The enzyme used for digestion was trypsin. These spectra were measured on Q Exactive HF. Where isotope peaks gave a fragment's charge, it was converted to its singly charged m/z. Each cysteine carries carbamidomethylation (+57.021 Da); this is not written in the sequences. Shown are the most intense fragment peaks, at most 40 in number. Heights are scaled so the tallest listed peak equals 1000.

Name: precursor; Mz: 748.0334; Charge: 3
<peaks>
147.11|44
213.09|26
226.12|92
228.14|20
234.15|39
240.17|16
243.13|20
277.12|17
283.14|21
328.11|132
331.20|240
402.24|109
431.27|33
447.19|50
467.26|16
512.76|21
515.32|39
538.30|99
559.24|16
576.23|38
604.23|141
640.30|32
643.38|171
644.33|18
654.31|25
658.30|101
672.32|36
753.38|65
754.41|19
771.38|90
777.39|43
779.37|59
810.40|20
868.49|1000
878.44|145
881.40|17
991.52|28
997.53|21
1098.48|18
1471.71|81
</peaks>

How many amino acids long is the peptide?
Its length is 22 residues.

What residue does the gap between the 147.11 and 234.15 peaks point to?
Here the gap is 87.04, a match for serine (S) with its residue mass of 87.03.

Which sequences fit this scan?
VGETEAALPDDFEPQGALAPSK (99%)

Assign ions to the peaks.
868.49 (y9), 331.20 (y3), 643.38 (y7), 604.23 (internal PDDFE), 328.11 (internal PDD), 402.24 (y4), 658.30 (b7), 538.30 (internal PQGALA), 226.12 (internal PQ), 771.38 (b8), 1471.71 (y14), 753.38 (b8-H2O), 147.11 (y1), 515.32 (y5), 234.15 (y2), 640.30 (b7-H2O), 213.09 (internal PD), 283.14 (internal PQG), 997.53 (y10), 754.41 (y8-NH3), 277.12 (internal FE), 467.26 (internal PQGAL)

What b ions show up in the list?
b7 and b8.

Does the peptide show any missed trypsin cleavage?
The peptide contains none.

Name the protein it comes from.
DNA-directed RNA polymerase I subunit RPA34 (Polr1g, Q76KJ5), residues 370 to 391.

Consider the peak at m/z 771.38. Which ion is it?
The peak at m/z 771.38 is b8: the first 8 residues (VGETEAAL), charge 1+.